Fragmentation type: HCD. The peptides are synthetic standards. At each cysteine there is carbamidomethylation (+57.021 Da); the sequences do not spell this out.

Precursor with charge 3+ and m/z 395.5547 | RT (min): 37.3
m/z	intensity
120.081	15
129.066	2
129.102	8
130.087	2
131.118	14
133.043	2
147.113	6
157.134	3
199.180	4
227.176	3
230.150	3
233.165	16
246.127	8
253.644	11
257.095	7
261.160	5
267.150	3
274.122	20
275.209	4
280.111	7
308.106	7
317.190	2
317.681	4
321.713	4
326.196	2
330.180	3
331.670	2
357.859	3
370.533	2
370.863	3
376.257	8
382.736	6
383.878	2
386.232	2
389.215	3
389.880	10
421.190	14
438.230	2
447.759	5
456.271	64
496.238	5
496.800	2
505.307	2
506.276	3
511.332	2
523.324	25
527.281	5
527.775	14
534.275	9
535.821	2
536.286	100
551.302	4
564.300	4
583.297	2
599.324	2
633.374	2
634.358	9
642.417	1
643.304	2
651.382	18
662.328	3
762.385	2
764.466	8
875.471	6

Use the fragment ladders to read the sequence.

For the precursor at m/z 395.5547 in charge state 3+, the neutral mass is 1183.642 Da.

The y ladder begins at 19.018 (water plus a proton) and is read from the C-terminus:
y1 147.113: +128.095 = K
y2 275.209: +128.096 = K
y3 376.257: +101.048 = T
y4 523.324: +147.067 = F
y5 651.382: +128.058 = Q
y6 764.466: +113.084 = L/I
From the end of the y ladder to the whole peptide (MH+): 420.18 = a gap, not read here

Starting from a proton (1.007), the b series reads from the N-terminus:
b2 274.122: +273.115 = a gap that may be C(+57.02) + L/I, or S + W (this step gives no order)
b3 421.190: +147.068 = F
b4 534.275: +113.085 = L/I
b5 662.328: +128.053 = Q

What the steps support is [273.115 Da]FLQFTKK; they leave the rest open. L is written for L/I.

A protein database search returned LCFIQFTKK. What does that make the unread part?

273.115 = LC[Carbamidomethyl] (calculated 273.115)
Peptide mass: 1183.642 Da (calculated).

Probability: 99%
Peak annotations: [(120.081, "F immonium"), (129.102, "y1-18"), (130.087, "y1-17"), (133.043, "C(cam) immonium"), (147.113, "y1"), (230.150, "int(TK)"), (233.165, "int(FI-28)"), (246.127, "a2"), (261.160, "int(FI)"), (274.122, "b2"), (275.209, "y2"), (280.111, "int(CF-28)"), (308.106, "int(CF)"), (317.190, "y5-18^2"), (317.681, "y5-17^2"), (326.196, "y5^2"), (357.859, "y8^3"), (376.257, "y3"), (382.736, "y6^2"), (389.215, "int(FIQ)"), (389.880, "precursor-17^3"), (421.190, "b3"), (447.759, "y7-17^2"), (456.271, "y7^2"), (506.276, "a4"), (523.324, "y4"), (527.281, "y8-18^2"), (527.775, "y8-17^2"), (534.275, "b4"), (536.286, "y8^2"), (633.374, "y5-18"), (634.358, "y5-17"), (651.382, "y5"), (662.328, "b5"), (764.466, "y6")]